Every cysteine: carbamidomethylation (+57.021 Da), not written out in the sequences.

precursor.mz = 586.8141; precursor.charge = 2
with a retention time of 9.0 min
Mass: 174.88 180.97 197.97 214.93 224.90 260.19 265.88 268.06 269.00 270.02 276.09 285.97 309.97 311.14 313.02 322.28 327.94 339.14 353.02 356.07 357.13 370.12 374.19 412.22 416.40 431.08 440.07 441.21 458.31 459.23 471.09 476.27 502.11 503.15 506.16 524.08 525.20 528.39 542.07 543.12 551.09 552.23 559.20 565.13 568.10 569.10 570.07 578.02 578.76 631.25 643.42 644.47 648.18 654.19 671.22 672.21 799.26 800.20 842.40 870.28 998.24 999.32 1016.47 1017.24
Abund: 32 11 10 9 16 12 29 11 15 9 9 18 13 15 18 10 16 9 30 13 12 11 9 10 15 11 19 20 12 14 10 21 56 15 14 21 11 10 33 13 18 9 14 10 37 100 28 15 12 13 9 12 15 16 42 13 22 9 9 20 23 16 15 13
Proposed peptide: RGVTQEQAQR
Assignment confidence: very high
PTMs: none
Chemical formula: C46H81N19O17
Calculated mass: 1171.6058 Da
Intensity explained: 33%
Backbone bonds with an ion: 7 of 9
Protein match: NADP-dependent malic enzyme (maeB, P76558)
Order not fixed by the main ion series: G2-V3, T4-Q5
Fragment assignments:
- y1+, 174.88
- y2-NH3+, 285.97
- b3+, 313.02
- y3-H2O+, 356.07
- y3+, 374.19
- y4+, 502.11
- y4+ M+1, 503.15
- b5-H2O+, 524.08
- b5+, 542.07
- b5+ M+1, 543.12
- y5+, 631.25
- b6-NH3+, 654.19
- b6+, 671.22
- b6+ M+1, 672.21
- b7+, 799.26
- b7+ M+1, 800.20
- b8+, 870.28
- y9+, 1016.47

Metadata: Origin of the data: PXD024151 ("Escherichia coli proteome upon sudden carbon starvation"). This sample is of Escherichia coli origin. Recorded for this sample: material: cells. Protein digestion was performed with trypsin. How were the spectra acquired? On LTQ Orbitrap Elite, using CID. Fragment masses are of low resolution, good to about 0.5 m/z.